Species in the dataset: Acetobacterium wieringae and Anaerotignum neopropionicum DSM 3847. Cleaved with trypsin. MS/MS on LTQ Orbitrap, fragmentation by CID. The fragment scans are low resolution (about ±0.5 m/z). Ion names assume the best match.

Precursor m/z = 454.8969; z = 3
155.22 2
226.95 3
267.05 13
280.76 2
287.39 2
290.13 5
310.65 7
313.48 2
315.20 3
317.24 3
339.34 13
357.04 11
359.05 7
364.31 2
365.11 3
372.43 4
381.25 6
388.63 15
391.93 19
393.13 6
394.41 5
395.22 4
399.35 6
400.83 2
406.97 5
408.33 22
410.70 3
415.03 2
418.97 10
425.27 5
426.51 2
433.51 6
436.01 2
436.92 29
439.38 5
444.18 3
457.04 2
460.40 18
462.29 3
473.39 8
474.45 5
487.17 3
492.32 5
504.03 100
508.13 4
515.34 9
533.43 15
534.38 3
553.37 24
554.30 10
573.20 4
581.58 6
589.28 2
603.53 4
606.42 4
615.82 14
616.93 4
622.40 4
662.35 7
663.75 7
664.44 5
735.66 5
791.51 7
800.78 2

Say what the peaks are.
462.29 (y4), 533.43 (y5), 662.35 (y6), 791.51 (y7), 460.40 (y8²⁺), 504.03 (y9²⁺), 553.37 (y10²⁺), 357.04 (b3), 515.34 (y5-H2O), 339.34 (b3-H2O), 534.38 (y5+i)

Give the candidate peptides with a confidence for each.
1) EQVSKEEADSIK [near certain, 99%]

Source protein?
Large ribosomal subunit protein bL12 (rplL, A0A136WBP3, Anaerotignum neopropionicum), residues 98 to 109.

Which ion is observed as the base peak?
Peak m/z 504.03 -> y9²⁺: the last 9 residues (SKEEADSIK), charge 2+.

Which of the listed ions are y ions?
y4, y5, y6, y7, y8, y9 and y10.